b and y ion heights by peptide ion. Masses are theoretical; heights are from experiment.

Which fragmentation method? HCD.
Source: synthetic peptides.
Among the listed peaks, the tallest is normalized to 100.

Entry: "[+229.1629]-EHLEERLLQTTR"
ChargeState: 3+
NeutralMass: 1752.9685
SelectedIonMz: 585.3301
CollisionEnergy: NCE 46
m_z: [175.119,248.639,276.167,305.182,359.213,369.703,377.214,434.224,444.275,496.272,505.273,508.796,512.275,568.817,573.317,609.356,618.357,625.359,629.859,689.388,698.389,731.441,738.398,867.441]
rel_int: [68,16,10,7,63,10,13,5,6,100,21,15,18,6,2,19,27,11,4,7,10,26,18,9]
ion: ["y(1)","b(2)++","y(2)","b(3)++","b(1)","b(4)++","y(3)","b(5)++","y(7)++","b(2)","y(4)","y(8)++","b(6)++","b(7)++","y(9)++","b(3)","y(5)","b(8)++","y(10)++","b(9)++","y(11)++","y(6)","b(4)","b(5)"]

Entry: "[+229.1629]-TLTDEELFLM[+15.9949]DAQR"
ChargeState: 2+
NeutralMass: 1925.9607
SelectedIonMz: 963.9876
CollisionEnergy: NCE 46
m_z: [175.119,303.178,331.218,374.215,444.302,489.242,545.350,660.377,789.419,918.462,1031.546,1178.614]
rel_int: [85,12,75,100,31,14,17,73,40,62,16,3]
ion: ["y(1)","y(2)","b(1)","y(3)","b(2)","y(4)","b(3)","b(4)","b(5)","b(6)","b(7)","b(8)"]

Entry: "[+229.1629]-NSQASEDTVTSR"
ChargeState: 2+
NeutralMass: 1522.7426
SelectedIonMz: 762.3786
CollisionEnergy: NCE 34
m_z: [175.119,262.151,344.213,363.199,431.245,462.267,559.304,563.315,630.341,678.342,717.373,807.384,846.415,894.416,961.442,965.453,1062.490,1093.512,1161.558,1180.544,1262.606,1349.638]
rel_int: [25,6,31,6,14,4,20,100,19,14,10,4,17,13,71,13,14,7,11,16,3,4]
ion: ["y(1)","y(2)","b(1)","y(3)","b(2)","y(4)","b(3)","y(5)","b(4)","y(6)","b(5)","y(7)","b(6)","y(8)","b(7)","y(9)","b(8)","y(10)","b(9)","y(11)","b(10)","b(11)"]

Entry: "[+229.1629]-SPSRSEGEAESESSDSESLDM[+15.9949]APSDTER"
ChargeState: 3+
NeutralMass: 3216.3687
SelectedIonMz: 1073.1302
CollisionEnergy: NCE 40
m_z: [175.119,304.162,317.202,329.198,352.664,372.714,388.183,405.209,437.235,465.746,501.287,520.236,530.267,565.786,607.268,630.307,657.388,673.823,704.321,738.344,775.358,781.860,825.376,873.463,882.890,922.393,926.406,930.484,990.927,1034.443,1037.420,1059.527,1090.985,1130.564,1148.499,1150.505,1237.536,1259.607,1346.639,1475.681,1649.745,1764.772]
rel_int: [52,12,37,8,4,2,8,92,17,3,5,9,28,12,9,43,5,23,83,44,46,20,12,11,100,13,20,2,34,21,9,16,4,6,40,3,4,13,5,6,1,4]
ion: ["y(1)","y(2)","b(1)","b(4)++","y(6)++","b(5)++","y(7)++","y(3)","b(6)++","b(7)++","b(3)","y(4)","b(8)++","b(9)++","y(5)","b(10)++","b(4)","b(11)++","y(6)","b(12)++","y(7)","b(13)++","b(14)++","b(6)","b(15)++","y(8)","b(16)++","b(7)","b(17)++","b(18)++","y(9)","b(8)","b(19)++","b(9)","b(20)++","y(10)","y(11)","b(10)","b(11)","b(12)","b(14)","b(15)"]

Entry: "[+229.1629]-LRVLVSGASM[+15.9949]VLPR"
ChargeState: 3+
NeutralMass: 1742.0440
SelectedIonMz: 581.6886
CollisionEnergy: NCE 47
m_z: [175.119,193.132,250.181,272.172,299.716,343.254,356.258,385.256,405.792,449.308,477.819,484.324,513.337,556.853,630.371,711.508,810.576,954.630,1025.667,1112.699]
rel_int: [100,3,81,81,17,32,24,35,11,15,57,46,68,94,4,8,4,11,6,11]
ion: ["y(1)","y(3)++","b(2)++","y(2)","b(3)++","b(1)","b(4)++","y(3)","b(5)++","b(6)++","b(7)++","y(4)","b(8)++","b(9)++","b(10)++","b(4)","b(5)","b(7)","b(8)","b(9)"]

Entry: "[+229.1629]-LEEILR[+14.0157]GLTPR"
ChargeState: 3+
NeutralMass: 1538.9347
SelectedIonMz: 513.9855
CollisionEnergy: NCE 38
m_z: [175.119,272.172,343.254,357.224,373.219,413.767,470.309,472.297,486.303,499.316,527.827,534.830,543.325,584.369,599.351,601.339,634.892,713.442,714.424,826.526,827.508]
rel_int: [34,16,13,4,8,3,47,25,10,100,11,26,84,25,22,84,71,3,58,2,18]
ion: ["y(1)","y(2)","b(1)","y(6)++","y(3)","y(7)++","y(8)++","b(2)","y(4)","b(6)++","b(7)++","y(9)++","y(5)","b(8)++","y(10)++","b(3)","b(9)++","y(6)","b(4)","y(7)","b(5)"]

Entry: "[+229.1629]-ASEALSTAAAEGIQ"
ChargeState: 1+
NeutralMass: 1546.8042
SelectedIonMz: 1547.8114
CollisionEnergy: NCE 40
m_z: [301.207,388.239,517.282,588.319,701.403,788.435,889.483,960.520,1031.557]
rel_int: [39,27,100,88,51,30,16,19,9]
ion: ["b(1)","b(2)","b(3)","b(4)","b(5)","b(6)","b(7)","b(8)","b(9)"]

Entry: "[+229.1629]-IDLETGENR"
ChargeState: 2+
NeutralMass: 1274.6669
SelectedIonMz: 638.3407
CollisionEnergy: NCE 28
m_z: [175.119,289.162,343.254,458.281,475.226,571.365,576.274,700.408,705.316,801.456,818.400,858.477,933.427,987.520,1101.562]
rel_int: [27,100,30,77,5,14,39,48,6,13,53,12,27,54,11]
ion: ["y(1)","y(2)","b(1)","b(2)","y(4)","b(3)","y(5)","b(4)","y(6)","b(5)","y(7)","b(6)","y(8)","b(7)","b(8)"]

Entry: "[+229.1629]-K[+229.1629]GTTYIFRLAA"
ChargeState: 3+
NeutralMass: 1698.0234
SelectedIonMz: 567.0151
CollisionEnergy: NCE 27
m_z: [161.092,274.176,294.218,322.728,373.252,423.776,505.308,561.850,577.346,635.384,690.430,853.493,954.541,1112.610]
rel_int: [16,6,22,12,37,28,30,100,15,9,12,14,11,9]
ion: ["y(2)","y(3)","b(1)++","b(2)++","b(3)++","b(4)++","b(5)++","b(6)++","y(5)","b(7)++","y(6)","y(7)","y(8)","y(10)"]

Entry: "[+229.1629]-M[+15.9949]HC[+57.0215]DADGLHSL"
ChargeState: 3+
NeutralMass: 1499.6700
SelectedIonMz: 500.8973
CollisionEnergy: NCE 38
m_z: [110.071,132.102,219.134,257.636,337.651,356.193,377.206,395.165,430.683,469.277,488.197,514.265,516.707,526.298,573.250,641.325,712.362,827.389,1032.408]
rel_int: [100,6,10,5,3,13,10,22,6,1,14,14,38,4,1,2,2,2,3]
ion: ["Imm-H","y(1)","y(2)","b(2)++","b(3)++","y(3)","b(1)","b(4)++","b(5)++","y(4)","b(6)++","b(2)","b(7)++","y(5)","b(8)++","y(6)","y(7)","y(8)","b(7)"]

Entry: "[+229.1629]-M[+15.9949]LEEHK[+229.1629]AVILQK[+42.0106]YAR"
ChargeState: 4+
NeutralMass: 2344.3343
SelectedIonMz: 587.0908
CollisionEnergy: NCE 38
m_z: [175.119,246.156,290.166,377.206,409.219,410.737,414.902,438.581,443.221,471.604,490.290,509.299,579.325,619.332,621.849,657.368,706.902,707.383,730.961,748.375,763.444,820.468,933.552,1032.620,1103.657]
rel_int: [29,7,3,6,27,4,83,100,29,43,8,13,43,12,4,12,11,64,18,19,8,56,35,9,11]
ion: ["y(1)","y(2)","y(4)++","b(1)","y(3)","y(6)++","b(6)+++","b(7)+++","b(5)++","b(8)+++","b(2)","b(9)+++","y(4)","b(3)","b(6)++","b(7)++","b(8)++","y(5)","y(10)++","b(4)","b(9)++","y(6)","y(7)","y(8)","y(9)"]